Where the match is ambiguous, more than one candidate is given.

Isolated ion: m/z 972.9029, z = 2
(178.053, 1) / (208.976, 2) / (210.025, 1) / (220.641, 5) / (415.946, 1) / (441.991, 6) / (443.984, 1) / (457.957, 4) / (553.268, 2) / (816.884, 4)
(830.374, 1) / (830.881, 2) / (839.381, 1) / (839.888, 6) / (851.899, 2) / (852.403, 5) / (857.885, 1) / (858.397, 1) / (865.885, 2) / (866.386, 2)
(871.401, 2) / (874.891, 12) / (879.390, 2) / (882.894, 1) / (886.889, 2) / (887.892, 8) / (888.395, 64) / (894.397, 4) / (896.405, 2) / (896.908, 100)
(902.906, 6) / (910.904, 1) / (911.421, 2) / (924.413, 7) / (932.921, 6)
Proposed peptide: none found

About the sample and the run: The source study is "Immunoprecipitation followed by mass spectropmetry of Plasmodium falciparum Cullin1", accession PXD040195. The origin of the sample is Plasmodium falciparum 3D7. Sample conditions: material: parasite lysate (asexual erythrocytic stages); genotype: PfCullin-1 GFP knock-in; treatment: GFP-Trap immunoprecipitation; time: asynchronous culture; medium: RPMI 1640-albumax with human erythrocytes; extract: GFP-Trap eluate, in-gel tryptic digest. The enzyme used for digestion was trypsin. Spectra from Q Exactive HF, fragmentation method HCD.